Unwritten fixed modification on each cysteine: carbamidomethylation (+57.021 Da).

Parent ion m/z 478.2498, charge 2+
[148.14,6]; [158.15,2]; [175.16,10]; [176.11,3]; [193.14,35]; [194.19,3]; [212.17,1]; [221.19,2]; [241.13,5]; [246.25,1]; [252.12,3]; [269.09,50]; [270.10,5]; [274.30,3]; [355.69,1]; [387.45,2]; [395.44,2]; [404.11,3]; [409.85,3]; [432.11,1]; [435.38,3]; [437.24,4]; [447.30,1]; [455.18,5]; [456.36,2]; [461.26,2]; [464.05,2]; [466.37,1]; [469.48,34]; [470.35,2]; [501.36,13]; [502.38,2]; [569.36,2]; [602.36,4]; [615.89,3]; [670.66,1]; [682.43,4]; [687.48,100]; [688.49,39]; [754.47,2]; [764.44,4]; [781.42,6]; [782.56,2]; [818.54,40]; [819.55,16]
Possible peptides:
1) HMWNLVR (prob. 99%)
Error: -0.8 ppm | Matched intensity: 81% | Bonds covered: 6 of 6 | Protein's organism: Trypanosoma brucei | Order not fixed by the main ion series: none
Fragment matches:
[148.14,6] <?>; [158.15,2] <?>; [175.16,10] <y1>; [176.11,3] <?>; [193.14,35] <?>; [194.19,3] <?>; [212.17,1] <?>; [221.19,2] <?>; [241.13,5] <a2>; [246.25,1] <?>; [252.12,3] <b2-NH3>; [269.09,50] <b2>; [270.10,5] <?>; [274.30,3] <y2>; [355.69,1] <?>; [387.45,2] <y3>; [395.44,2] <?>; [404.11,3] <?>; [409.85,3] <y6^2>; [432.11,1] <?>; [435.38,3] <?>; [437.24,4] <b3-H2O>; [447.30,1] <?>; [455.18,5] <b3>; [456.36,2] <b3+i>; [461.26,2] <?>; [464.05,2] <?>; [466.37,1] <?>; [469.48,34] <prec-H2O^2>; [470.35,2] <?>; [501.36,13] <y4>; [502.38,2] <y4+i>; [569.36,2] <b4>; [602.36,4] <?>; [615.89,3] <?>; [670.66,1] <?>; [682.43,4] <b5>; [687.48,100] <y5>; [688.49,39] <y5+i>; [754.47,2] <?>; [764.44,4] <b6-NH3>; [781.42,6] <b6>; [782.56,2] <b6+i>; [818.54,40] <y6>; [819.55,16] <y6+i>

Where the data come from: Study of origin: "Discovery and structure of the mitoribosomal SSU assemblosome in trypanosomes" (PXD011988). The sample under study is from Trypanosoma brucei brucei TREU927. Sample conditions: strain: TREU927; material: affinity-purified mitoribosomal small subunit assembly intermediate. Protein cleavage by trypsin. MS instrument: LTQ Orbitrap Elite. Low-resolution MS/MS; allow 0.5 m/z on fragment masses.